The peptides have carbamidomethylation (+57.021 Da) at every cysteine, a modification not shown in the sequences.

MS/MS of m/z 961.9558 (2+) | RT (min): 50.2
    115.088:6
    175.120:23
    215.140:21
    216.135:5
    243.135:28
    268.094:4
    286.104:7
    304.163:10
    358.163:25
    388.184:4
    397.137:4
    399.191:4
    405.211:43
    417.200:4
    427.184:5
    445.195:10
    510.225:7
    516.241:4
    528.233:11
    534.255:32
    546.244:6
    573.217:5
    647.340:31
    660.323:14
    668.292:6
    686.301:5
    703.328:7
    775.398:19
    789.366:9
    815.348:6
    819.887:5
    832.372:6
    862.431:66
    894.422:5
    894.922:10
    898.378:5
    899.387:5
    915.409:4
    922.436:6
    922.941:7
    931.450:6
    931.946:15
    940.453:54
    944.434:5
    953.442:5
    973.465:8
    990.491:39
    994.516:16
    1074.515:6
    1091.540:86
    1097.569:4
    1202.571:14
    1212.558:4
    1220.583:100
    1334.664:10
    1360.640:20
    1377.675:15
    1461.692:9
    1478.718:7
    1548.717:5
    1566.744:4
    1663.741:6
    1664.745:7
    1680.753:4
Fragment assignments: [(175.120, "y1"), (215.140, "a2"), (243.135, "b2"), (304.163, "y2"), (358.163, "b3"), (388.184, "y3-NH3"), (405.211, "y3"), (417.200, "a4"), (427.184, "b4-H2O"), (445.195, "b4"), (516.241, "y4-H2O"), (528.233, "b5-H2O"), (534.255, "y4"), (546.244, "b5"), (647.340, "y5"), (686.301, "b6-NH3"), (703.328, "b6"), (775.398, "y6"), (815.348, "b7-NH3"), (832.372, "b7"), (862.431, "y7"), (915.409, "b8-H2O"), (953.442, "precursor-NH3^2"), (973.465, "y8-NH3"), (990.491, "y8"), (1074.515, "y9-NH3"), (1091.540, "y9"), (1202.571, "y10-H2O"), (1220.583, "y10"), (1360.640, "y11-NH3"), (1377.675, "y11"), (1461.692, "y12-NH3"), (1478.718, "y12"), (1548.717, "y13-NH3"), (1663.741, "y14-NH3"), (1664.745, "y14-NH3 isotope")]
Ranking:
  LEDSTR(+0.98)ETQSQLETER | 99%
Elemental formula: C76H127N23O35 | Theoretical neutral mass: 1921.8865 Da | Precursor error: +5.5 ppm | Protein's organism: Homo sapiens

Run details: Source organism: Homo sapiens. Recorded for this sample: material: saliva; clinical group: healthy. Digested with trypsin. How were the ions fragmented? By HCD.